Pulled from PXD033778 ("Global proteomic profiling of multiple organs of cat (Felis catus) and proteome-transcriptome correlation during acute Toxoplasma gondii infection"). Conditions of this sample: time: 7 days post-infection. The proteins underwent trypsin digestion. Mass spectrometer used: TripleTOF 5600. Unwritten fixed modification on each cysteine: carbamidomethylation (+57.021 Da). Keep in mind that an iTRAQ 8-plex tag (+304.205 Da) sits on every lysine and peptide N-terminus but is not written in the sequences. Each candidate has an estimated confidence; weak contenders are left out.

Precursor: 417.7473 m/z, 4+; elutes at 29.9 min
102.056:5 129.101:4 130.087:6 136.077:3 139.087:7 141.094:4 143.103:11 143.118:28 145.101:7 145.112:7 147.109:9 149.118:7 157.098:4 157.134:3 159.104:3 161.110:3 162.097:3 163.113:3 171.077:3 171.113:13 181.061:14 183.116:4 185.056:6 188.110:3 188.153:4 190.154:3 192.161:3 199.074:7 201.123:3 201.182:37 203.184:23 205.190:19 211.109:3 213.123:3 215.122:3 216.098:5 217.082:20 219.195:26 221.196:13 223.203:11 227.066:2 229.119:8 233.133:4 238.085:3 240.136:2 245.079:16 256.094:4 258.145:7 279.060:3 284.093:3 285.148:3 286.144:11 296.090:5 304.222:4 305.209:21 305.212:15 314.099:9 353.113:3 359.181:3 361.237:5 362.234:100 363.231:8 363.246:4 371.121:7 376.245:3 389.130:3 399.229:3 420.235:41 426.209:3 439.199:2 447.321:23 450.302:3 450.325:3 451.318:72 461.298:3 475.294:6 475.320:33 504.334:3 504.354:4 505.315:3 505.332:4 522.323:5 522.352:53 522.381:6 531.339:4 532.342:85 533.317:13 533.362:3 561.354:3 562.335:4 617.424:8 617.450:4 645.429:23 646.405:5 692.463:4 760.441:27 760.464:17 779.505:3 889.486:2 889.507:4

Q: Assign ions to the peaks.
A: 451.318 is y1; 522.352 is y2; 692.463 is y4; 779.505 is y5; 362.234 is b1; 475.320 is b2; 532.342 is b3; 645.429 is b4; 760.441 is b5; 889.486 is b6; 505.332 is y2-NH3; 447.321 is a2; 504.354 is a3; 143.118 is int LG-CO; 171.113 is int LG; 201.123 is int LD-CO; 217.082 is int ES; 227.066 is int DE-H2O; 229.119 is int LD; 240.136 is int SGL-H2O; 245.079 is int DE; 258.145 is int SGL; 389.130 is int DESG; 102.056 is E immonium; 305.212 is tag ion

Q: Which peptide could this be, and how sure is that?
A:
* GLGLDESGLAK [high]